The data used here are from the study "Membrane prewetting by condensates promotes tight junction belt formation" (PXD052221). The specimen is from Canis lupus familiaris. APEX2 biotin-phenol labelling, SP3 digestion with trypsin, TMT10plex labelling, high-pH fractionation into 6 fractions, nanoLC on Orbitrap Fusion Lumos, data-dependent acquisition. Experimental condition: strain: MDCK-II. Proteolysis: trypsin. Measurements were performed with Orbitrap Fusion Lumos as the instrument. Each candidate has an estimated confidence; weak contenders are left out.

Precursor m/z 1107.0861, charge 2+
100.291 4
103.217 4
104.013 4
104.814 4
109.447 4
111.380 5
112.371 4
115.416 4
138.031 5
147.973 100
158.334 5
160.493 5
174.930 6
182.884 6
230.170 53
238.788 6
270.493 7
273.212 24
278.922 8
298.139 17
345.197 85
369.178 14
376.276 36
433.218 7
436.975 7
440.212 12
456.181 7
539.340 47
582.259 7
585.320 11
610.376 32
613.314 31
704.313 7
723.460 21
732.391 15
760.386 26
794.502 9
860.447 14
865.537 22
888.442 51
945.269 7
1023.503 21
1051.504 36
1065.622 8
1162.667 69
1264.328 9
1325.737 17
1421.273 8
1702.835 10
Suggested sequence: (+229.16)-DPGNFQYPAEAALAYK(+229.16) - 0.99
Modifications: a TMT 6/10/11-plex tag on the N-terminus and a TMT 6/10/11-plex tag on K16
Formula: C97[13C]8H155N21[15N]2O29
Theoretical neutral mass: 2212.1570 Da
Observed mass: 2212.158 Da
Ions assigned:
100.291 4 unassigned
103.217 4 unassigned
104.013 4 unassigned
104.814 4 unassigned
109.447 4 unassigned
111.380 5 unassigned
112.371 4 unassigned
115.416 4 unassigned
138.031 5 unassigned
147.973 100 unassigned
158.334 5 unassigned
160.493 5 unassigned
174.930 6 unassigned
182.884 6 unassigned
230.170 53 whole tag
238.788 6 unassigned
270.493 7 unassigned
273.212 24 unassigned
278.922 8 unassigned
298.139 17 internal PAE
345.197 85 b1
369.178 14 internal PAEA
376.276 36 y1
433.218 7 unassigned
436.975 7 unassigned
440.212 12 internal PAEAA
456.181 7 unassigned
539.340 47 y2
582.259 7 unassigned
585.320 11 a4
610.376 32 y3
613.314 31 b4
704.313 7 unassigned
723.460 21 y4
732.391 15 a5
760.386 26 b5
794.502 9 y5
860.447 14 a6
865.537 22 y6
888.442 51 b6
945.269 7 unassigned
1023.503 21 a7
1051.504 36 b7
1065.622 8 y8
1162.667 69 y9
1264.328 9 unassigned
1325.737 17 y10
1421.273 8 unassigned
1702.835 10 unassigned